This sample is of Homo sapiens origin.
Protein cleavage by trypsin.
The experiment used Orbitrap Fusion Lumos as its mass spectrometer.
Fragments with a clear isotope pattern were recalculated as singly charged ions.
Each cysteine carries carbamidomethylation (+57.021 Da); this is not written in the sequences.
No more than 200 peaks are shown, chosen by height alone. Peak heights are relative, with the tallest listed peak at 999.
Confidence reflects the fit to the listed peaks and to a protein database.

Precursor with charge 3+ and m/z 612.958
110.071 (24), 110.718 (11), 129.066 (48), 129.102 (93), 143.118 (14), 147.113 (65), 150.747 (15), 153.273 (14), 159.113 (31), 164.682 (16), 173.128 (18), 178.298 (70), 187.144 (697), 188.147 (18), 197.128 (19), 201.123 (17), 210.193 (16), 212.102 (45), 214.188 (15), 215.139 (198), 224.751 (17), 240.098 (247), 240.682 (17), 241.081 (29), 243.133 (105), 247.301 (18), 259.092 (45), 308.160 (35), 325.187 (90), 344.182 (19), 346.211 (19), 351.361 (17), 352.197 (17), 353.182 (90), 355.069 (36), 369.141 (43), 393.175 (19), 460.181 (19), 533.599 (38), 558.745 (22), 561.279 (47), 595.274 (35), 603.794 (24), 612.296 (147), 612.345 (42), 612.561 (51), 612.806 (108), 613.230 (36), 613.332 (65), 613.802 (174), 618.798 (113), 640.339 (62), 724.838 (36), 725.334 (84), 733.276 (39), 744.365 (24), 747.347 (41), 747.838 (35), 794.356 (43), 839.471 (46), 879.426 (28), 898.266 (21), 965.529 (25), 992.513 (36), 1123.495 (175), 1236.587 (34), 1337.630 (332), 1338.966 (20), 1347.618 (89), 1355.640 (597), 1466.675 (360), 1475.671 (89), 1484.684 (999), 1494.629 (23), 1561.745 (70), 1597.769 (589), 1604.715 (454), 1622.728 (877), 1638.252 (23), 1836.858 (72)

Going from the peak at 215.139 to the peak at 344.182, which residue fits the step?
Gap of 129.043 observed, consistent with residue mass 129.043 for glutamate (E).

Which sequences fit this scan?
TIEEQLDEEHLESHK, 99%

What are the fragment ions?
110.071 (immonium H), 129.102 (y1-H2O), 147.113 (y1), 187.144 (a2), 188.147 (a2 M+1), 197.128 (b2-H2O), 215.139 (b2), 241.081 (internal EE-H2O), 243.133 (internal IE), 259.092 (internal EE), 344.182 (b3), 618.798 (y10++), 724.838 (b12-H2O++), 747.347 (y12++), 879.426 (y7), 1123.495 (y9), 1236.587 (y10), 1337.630 (b11), 1347.618 (y11-NH3), 1466.675 (b12), 1475.671 (y12-H2O), 1604.715 (y13-H2O), 1622.728 (y13), 1836.858 (parent)